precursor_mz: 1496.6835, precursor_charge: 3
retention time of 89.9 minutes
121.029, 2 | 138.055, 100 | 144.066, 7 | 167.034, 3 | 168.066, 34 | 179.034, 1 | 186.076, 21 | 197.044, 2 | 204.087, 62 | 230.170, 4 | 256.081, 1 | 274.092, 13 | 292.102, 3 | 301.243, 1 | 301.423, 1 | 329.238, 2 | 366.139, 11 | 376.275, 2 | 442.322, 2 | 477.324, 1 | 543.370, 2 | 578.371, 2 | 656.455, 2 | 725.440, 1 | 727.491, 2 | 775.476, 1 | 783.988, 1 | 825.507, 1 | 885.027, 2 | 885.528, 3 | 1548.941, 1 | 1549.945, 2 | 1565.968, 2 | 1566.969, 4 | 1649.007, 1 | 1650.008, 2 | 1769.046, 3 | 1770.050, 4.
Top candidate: (+229.16)-VLTLANFTTK(+229.16) carrying about 2920 Da of N-glycan of unsettled composition, taking the precursor as the M+2 isotope peak
Probability correct: 0.90
Neutral mass: 4487.029 Da
Peak annotations: 376.275 is y(1) +K(+229.16) | 477.324 is y(2) +T | 578.371 is y(3) +T | 725.440 is y(4) +F | 329.238 is b(1) +(+229.16)-V | 442.322 is b(2) +L | 543.370 is b(3) +T | 656.455 is b(4) +L | 727.491 is b(5) +A | 301.243 is a(1) | 138.055 is HexNAc fragment | 144.066 is HexNAc fragment | 168.066 is HexNAc-2H2O | 186.076 is HexNAc-H2O | 204.087 is HexNAc | 274.092 is NeuAc-H2O | 292.102 is NeuAc | 366.139 is HexHexNAc | 885.027 is Y1++ | 1565.968 is Y0 | 1769.046 is Y1 | 230.170 is cleaved tag | 885.528 is Y1++ iso1 | 1566.969 is Y0 iso1 | 1770.050 is Y1 iso1

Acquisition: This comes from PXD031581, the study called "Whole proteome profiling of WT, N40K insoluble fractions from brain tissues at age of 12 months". The origin of the sample is Mus musculus. Sample conditions: run type: fraction series; material: hippocampus; time: 12 months of age; extract: RIPA-insoluble fraction (8 M urea, 2% SDS); tmt mix: wild type and N40K transgenic; fraction: 28. Peptides were generated by digestion with trypsin. Instrument: Q Exactive HF, HCD.